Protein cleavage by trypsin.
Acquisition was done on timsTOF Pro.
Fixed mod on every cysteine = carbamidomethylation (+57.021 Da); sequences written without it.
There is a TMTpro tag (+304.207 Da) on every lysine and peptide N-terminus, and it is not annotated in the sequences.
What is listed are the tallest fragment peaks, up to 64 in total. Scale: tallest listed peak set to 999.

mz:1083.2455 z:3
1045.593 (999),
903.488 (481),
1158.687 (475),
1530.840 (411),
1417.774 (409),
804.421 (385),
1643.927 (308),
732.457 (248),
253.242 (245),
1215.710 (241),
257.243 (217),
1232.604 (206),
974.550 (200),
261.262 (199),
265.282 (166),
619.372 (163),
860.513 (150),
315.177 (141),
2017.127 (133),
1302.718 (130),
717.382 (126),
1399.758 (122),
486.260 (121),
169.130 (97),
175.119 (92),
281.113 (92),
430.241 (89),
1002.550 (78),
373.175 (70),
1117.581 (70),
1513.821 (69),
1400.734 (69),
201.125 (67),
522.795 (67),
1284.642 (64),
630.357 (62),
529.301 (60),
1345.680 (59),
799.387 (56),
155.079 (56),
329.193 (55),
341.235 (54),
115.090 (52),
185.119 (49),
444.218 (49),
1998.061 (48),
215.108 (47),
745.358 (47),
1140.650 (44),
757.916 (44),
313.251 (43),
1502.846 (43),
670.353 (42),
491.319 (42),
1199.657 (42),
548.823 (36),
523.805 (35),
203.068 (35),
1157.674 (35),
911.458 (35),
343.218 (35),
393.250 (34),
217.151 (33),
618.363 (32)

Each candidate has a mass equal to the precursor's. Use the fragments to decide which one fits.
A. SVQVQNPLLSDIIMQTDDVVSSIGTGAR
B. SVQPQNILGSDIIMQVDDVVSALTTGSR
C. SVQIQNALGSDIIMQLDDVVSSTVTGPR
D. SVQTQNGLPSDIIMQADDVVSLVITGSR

Pick C, SVQIQNALGSDIIMQLDDVVSSTVTGPR.

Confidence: 99%
Fragment ions:
- 175.119: y1+
- 201.125: internal-TV
- 203.068: internal-SD
- 329.193: y3+
- 430.241: y4+
- 491.319: b2+
- 529.301: y5+
- 619.372: b3+
- 630.357: y6+
- 717.382: y7+
- 732.457: b4+
- 804.421: y8+
- 860.513: b5+
- 903.488: y9+
- 974.550: b6+
- 1002.550: y10+
- 1045.593: b7+
- 1117.581: y11+
- 1158.687: b8+
- 1215.710: b9+
- 1232.604: y12+
- 1302.718: b10+
- 1345.680: y13+
- 1399.758: b11-H2O+
- 1400.734: b11-NH3+
- 1417.774: b11+
- 1502.846: a12+
- 1513.821: b12-NH3+
- 1530.840: b12+
- 1643.927: b13+